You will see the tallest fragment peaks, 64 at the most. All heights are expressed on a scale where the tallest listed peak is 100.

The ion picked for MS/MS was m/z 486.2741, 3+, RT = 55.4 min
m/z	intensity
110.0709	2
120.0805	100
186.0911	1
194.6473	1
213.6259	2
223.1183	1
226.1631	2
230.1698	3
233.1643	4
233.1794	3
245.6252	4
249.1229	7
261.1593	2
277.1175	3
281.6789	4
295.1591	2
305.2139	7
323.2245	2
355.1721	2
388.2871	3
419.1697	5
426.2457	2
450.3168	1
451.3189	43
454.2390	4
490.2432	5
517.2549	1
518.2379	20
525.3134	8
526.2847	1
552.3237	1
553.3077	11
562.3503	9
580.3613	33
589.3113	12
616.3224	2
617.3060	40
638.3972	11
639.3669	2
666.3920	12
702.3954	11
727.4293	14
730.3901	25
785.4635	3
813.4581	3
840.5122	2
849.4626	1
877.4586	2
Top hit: M[Oxidation]RDVVLFEK[TMTpro] (confident)
Modified residues: oxidation on M1 and a TMTpro tag on K9
Formula: C59[13C]7H110N14[15N]2O18S
Mass error: -5.2 ppm
Explained intensity: 87%
Bonds covered: 6 of 8
Observed mass: 1455.800 Da
Ions assigned:
| m/z | ion |
|---|---|
| 120.08 | Imm-F |
| 226.16 | y1++ |
| 233.16 | int(LF-CO) |
| 249.12 | int(FE-CO) |
| 261.16 | int(LF) |
| 277.12 | int(FE) |
| 281.68 | y2-H2O++ |
| 305.21 | tag ion |
| 355.17 | b3-CH4SO |
| 419.17 | b3 |
| 451.32 | y1 |
| 454.24 | b4-CH4SO |
| 490.24 | a4 |
| 518.24 | b4 |
| 553.31 | b5-CH4SO |
| 562.35 | y2-H2O |
| 580.36 | y2 |
| 589.31 | a5 |
| 617.31 | b5 |
| 666.39 | b6-CH4SO |
| 702.40 | a6 |
| 727.43 | y3 |
| 730.39 | b6 |
| 813.46 | b7-CH4SO |
| 840.51 | y4 |
| 849.46 | a7 |
| 877.46 | b7 |

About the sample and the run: The sample analysed here came from Homo sapiens. Digested with trypsin. Precursors were fragmented using HCD; instrument: Orbitrap Exploris 480.